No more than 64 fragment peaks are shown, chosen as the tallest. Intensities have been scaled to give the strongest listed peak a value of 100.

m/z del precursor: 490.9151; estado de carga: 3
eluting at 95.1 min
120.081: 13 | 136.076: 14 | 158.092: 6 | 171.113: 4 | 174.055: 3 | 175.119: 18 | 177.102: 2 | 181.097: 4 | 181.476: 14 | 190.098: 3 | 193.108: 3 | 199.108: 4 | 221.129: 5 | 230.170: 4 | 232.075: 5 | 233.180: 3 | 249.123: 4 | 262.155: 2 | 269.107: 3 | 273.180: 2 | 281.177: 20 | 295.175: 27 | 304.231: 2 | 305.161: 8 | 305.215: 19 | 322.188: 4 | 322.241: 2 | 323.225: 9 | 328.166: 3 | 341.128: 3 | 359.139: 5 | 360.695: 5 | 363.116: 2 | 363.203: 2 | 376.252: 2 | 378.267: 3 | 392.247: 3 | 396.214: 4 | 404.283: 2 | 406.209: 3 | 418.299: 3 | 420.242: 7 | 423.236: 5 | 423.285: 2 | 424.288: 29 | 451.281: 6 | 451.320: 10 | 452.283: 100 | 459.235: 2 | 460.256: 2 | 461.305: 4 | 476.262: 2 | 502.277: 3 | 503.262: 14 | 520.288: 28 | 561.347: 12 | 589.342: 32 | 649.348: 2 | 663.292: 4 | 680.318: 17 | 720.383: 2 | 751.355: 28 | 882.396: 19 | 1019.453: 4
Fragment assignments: y1 at 175.119; y2 at 322.188; y3 at 423.236; y4 at 520.288; y5 at 680.318; y6 at 751.355; y7 at 882.396; y8 at 1019.453; b1 at 452.283; b2 at 589.342; b2++ at 295.175; b3 at 720.383; b3++ at 360.695; b4++ at 396.214; y1-NH3 at 158.092; y2-NH3 at 305.161; y3-NH3 at 406.209; y4-H2O at 502.277; y4-NH3 at 503.262; y5-NH3 at 663.292; a1 at 424.288; a2 at 561.347; internal PT-CO at 171.113; internal PT-H2O at 181.097; internal PT at 199.108; internal TF-CO at 221.129; internal AC[+57.0215] at 232.075; internal TF at 249.123; internal HM at 269.107; internal C[+57.0215]PT-H2O at 341.128; internal C[+57.0215]PT at 359.139; internal MAC[+57.0215] at 363.116; imm. F at 120.081; whole tag at 305.215
Proposed sequence: [+304.2071]-FHMAC[+57.0215]PTFR, 0.99
Molecular formula: C60[13C]7H100N16[15N]2O15S2; Monoisotopic mass: 1469.7233 Da; Error: +0.1 ppm; Intensity explained: 76%; Bond coverage: 8 of 8; Precursor neutral mass: 1469.723 Da

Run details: Organisms in this study: Homo sapiens and Mus musculus. Sample details: run type: fraction series; material: hippocampus; tmt channels: wild type and Crbn knockout mice (4 each); fraction: 7. The protease used was trypsin. Setup: Orbitrap Eclipse, HCD.